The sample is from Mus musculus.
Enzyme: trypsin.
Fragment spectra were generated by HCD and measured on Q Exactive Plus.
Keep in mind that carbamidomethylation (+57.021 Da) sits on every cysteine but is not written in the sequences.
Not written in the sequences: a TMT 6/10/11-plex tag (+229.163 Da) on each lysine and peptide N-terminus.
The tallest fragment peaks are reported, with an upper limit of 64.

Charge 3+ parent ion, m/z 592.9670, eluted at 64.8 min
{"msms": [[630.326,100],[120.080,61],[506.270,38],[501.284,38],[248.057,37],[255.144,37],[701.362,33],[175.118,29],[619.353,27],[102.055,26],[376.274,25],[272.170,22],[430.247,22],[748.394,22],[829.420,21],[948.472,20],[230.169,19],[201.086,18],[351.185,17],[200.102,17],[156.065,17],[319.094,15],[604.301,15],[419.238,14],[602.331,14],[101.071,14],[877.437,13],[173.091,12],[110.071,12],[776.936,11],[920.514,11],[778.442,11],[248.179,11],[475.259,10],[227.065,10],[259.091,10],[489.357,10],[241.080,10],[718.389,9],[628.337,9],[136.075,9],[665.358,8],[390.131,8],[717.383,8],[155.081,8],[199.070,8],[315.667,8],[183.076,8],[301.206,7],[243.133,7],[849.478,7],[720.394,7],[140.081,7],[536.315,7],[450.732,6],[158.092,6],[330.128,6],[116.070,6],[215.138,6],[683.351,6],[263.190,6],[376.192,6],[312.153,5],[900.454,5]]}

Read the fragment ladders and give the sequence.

Charge 3+ and m/z 592.9670 put the neutral mass of the precursor at 1775.879 Da.

y ladder from the C-terminus, baseline water + proton = 19.018:
y1 175.118: +156.100 = R
y2 272.170: +97.052 = P
y3 419.238: +147.068 = F
y4 506.270: +87.032 = S
y5 619.353: +113.083 = L/I
y6 748.394: +129.041 = E
y7 877.437: +129.043 = E
y8 948.472: +71.035 = A
Between the last y ion and the whole peptide (MH+): 828.41 = residues left unassigned

b ladder, starting at 1.007 for a proton, read from the N-terminus:
b1 301.206: +300.199 = A with the terminal +229.16
b2 430.247: +129.041 = E
b3 501.284: +71.037 = A
b4 630.326: +129.042 = E
b5 701.362: +71.036 = A
b6 829.420: +128.058 = Q
b7 900.454: +71.034 = A

The sequence assigned to this spectrum is AEAEAQAEELSFPR, and its computed mass is 1775.889 Da. Telling L from I takes more than these masses.

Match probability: 99%
What each peak is: 101.071 imm(Q) | 102.055 imm(E) | 120.080 imm(F) | 158.092 y1-NH3+ | 173.091 int. EA-CO | 175.118 y1+ | 183.076 int. EA-H2O | 200.102 int. AQ | 201.086 int. EA | 215.138 int. EL-CO | 230.169 tag ion | 241.080 int. EE-H2O | 243.133 int. EL | 255.144 y2-NH3+ | 259.091 int. EE | 272.170 y2+ | 301.206 b1+ | 330.128 int. EAE | 419.238 y3+ | 430.247 b2+ | 501.284 b3+ | 506.270 y4+ | 602.331 y5-NH3+ | 619.353 y5+ | 630.326 b4+ | 683.351 b5-H2O+ | 701.362 b5+ | 748.394 y6+ | 829.420 b6+ | 877.437 y7+ | 900.454 b7+ | 948.472 y8+